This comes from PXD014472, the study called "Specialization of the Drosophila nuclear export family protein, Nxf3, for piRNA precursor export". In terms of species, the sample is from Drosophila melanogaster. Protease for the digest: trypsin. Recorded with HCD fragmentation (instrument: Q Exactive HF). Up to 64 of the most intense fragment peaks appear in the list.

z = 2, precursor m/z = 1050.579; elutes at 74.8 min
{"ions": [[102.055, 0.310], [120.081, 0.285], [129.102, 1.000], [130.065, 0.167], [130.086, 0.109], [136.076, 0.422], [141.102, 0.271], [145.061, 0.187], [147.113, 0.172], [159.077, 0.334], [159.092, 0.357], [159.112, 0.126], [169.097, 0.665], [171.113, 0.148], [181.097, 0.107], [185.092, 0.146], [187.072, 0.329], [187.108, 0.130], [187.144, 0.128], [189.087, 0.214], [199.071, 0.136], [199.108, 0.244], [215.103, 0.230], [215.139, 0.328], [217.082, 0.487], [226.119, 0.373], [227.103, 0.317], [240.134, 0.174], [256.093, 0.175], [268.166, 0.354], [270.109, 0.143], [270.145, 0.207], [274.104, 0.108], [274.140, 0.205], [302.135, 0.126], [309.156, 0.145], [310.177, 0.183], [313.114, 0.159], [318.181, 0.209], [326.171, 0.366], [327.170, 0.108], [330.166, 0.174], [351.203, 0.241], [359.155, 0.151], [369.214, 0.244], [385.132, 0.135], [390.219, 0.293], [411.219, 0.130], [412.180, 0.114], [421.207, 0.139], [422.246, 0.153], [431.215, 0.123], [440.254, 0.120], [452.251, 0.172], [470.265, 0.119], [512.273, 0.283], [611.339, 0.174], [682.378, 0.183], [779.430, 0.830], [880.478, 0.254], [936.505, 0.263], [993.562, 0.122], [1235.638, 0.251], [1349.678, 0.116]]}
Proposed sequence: AGPTLLVVNPMAPLSLYSEK
Chance of being right: 90%
PTMs: none | Elemental formula: C96H158N22O28S | Monoisotopic mass: 2099.1337 Da | Matched intensity: 22% | Bond coverage: 7 of 19 | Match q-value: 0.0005 | Residues the ladder does not order: A1-P3, L6-V8, P10-A12, P13-E19
Peak assignments:
mz,ion
102.055,Imm-E
129.102,y1-18
130.086,y1-17
136.076,Imm-Y
147.113,y1
226.119,b3
309.156,b4-18
327.170,b4
440.254,b5
936.505,y8
1235.638,y11
1349.678,y12